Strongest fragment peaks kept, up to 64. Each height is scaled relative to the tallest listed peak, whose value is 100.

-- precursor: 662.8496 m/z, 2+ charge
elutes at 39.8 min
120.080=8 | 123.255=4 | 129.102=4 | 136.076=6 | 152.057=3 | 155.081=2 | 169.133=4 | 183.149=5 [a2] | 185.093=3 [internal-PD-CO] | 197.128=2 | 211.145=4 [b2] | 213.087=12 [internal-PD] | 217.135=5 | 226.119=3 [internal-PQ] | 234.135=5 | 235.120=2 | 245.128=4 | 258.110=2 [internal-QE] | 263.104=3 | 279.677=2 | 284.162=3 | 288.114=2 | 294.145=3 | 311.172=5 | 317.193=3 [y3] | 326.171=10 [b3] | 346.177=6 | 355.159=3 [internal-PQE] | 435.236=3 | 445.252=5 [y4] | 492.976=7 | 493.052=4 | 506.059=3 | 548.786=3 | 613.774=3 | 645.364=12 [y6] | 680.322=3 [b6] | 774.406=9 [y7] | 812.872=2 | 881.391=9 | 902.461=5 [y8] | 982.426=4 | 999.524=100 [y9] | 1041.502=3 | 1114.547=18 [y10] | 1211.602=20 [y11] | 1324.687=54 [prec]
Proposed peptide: LPDPQESIQRAA (0.99)
Elemental formula: C56H93N17O20; Precursor mass error: +4.8 ppm; Intensity explained: 70%; Cleavages seen: 8 of 11; Protein's organism: Bos taurus; Residues the ladder does not order: S7-I8, R10-A12

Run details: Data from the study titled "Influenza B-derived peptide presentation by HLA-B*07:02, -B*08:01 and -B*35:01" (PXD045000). In terms of species, the sample is from Homo sapiens. Sample conditions: strain: C1R.B*35:01; material: B-lymphoblastoid cells; genotype: transfected with HLA-B*35:01; treatment: uninfected; extract: HLA class I peptides immunopurified with W6/32 antibody; fraction: pool 4. Sample preparation did not include digestion with a protease. Instrument of acquisition: Q Exactive.